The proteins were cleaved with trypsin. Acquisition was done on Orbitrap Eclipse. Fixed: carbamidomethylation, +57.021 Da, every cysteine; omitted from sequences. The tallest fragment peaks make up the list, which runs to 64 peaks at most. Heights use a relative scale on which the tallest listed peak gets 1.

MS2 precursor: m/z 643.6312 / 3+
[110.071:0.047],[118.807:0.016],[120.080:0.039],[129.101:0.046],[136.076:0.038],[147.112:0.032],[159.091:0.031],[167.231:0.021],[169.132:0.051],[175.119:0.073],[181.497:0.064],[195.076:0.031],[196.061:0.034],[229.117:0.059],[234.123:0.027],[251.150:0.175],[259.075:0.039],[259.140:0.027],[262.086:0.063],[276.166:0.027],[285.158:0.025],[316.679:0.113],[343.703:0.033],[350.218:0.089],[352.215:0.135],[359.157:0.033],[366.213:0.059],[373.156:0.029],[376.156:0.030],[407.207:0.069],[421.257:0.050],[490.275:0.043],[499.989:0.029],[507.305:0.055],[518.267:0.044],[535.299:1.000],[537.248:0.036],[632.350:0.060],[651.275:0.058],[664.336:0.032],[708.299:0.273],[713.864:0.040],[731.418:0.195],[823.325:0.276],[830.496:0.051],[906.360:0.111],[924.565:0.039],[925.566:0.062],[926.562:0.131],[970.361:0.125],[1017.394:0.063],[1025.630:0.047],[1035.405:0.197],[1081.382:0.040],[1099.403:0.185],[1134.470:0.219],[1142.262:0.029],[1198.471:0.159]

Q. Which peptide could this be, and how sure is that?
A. IHVANPVVEM[Oxidation]DGDEMTR (0.99)

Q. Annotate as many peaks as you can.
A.
y1: 175.12
y2: 276.17
y3: 407.21
y5: 651.28
y6: 708.30
y7: 823.33
y8: 970.36
y9: 1099.40
y10: 1198.47
b2: 251.15
b3: 350.22
b4: 421.26
b5: 535.30
b6: 632.35
b6++: 316.68
b7: 731.42
b7++: 366.21
y2-NH3: 259.14
y8-CH4SO: 906.36
y9-CH4SO: 1035.41
y9-H2O: 1081.38
y10-CH4SO: 1134.47
b5-NH3: 518.27
a5: 507.31
VE internal: 229.12
VAN internal: 285.16
VEM[Oxidation] internal: 376.16
immonium H: 110.07

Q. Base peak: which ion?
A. It is b5 at m/z 535.299: the first 5 residues (IHVAN), charge 1+.

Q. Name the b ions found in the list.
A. b2, b3, b4, b5, b6 and b7.